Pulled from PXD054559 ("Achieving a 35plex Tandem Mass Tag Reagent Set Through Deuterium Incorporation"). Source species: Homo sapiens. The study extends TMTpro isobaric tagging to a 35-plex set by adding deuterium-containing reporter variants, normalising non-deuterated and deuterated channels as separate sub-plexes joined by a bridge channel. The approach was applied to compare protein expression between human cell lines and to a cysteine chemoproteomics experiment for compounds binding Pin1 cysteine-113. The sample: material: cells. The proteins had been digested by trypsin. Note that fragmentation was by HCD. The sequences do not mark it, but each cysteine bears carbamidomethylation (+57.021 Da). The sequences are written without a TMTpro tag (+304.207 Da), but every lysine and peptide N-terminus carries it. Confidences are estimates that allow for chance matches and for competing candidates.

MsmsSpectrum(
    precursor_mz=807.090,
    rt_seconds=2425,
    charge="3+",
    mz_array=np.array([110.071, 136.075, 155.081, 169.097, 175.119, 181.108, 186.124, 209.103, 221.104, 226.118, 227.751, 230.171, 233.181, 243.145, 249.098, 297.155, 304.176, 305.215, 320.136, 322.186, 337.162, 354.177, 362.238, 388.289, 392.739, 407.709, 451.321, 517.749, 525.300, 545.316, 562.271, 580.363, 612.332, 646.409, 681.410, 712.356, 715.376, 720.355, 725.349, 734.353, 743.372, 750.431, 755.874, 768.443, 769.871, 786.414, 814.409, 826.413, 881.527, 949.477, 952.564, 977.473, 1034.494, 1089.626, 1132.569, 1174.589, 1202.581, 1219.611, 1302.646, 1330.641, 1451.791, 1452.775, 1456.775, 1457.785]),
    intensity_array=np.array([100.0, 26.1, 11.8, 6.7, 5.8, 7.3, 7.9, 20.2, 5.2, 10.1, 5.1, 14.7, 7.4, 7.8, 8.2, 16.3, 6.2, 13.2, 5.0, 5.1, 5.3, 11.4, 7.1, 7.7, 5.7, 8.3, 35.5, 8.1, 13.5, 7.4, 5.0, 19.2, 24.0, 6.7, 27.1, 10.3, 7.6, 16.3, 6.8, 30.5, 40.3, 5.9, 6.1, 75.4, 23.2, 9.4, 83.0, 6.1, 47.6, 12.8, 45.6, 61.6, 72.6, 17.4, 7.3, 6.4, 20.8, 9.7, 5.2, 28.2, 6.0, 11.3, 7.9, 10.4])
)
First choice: GYSMAYGPAQHAISTEK
Chance of being right: 99%
Alternative assignments: none found
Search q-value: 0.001
Organism: Homo sapiens
Neutral mass: 2418.248 Da
Order not shown by the fragments: P8-A9
Peaks accounted for: 110.071 is H immonium, 136.075 is Y immonium, 155.081 is int. GP, 169.097 is int. PA, 181.108 is int. HA-CO, 209.103 is int. HA, 226.118 is int. GPA, 297.155 is int. PAQ, 305.215 is tag ion, 322.186 is int. HAI, 337.162 is int. AQH, 354.177 is int. GPAQ, 362.238 is b1, 451.321 is y1, 525.300 is b2, 545.316 is y7++, 580.363 is y2, 612.332 is b3, 681.410 is y3, 715.376 is a4, 734.353 is b11++, 743.372 is b4, 750.431 is y4-H2O, 768.443 is y4, 769.871 is b12++, 786.414 is a5, 814.409 is b5, 826.413 is b13++, 881.527 is y5, 949.477 is a6, 952.564 is y6, 977.473 is b6, 1034.494 is b7, 1089.626 is y7, 1174.589 is a9, 1202.581 is b9, 1302.646 is a10, 1330.641 is b10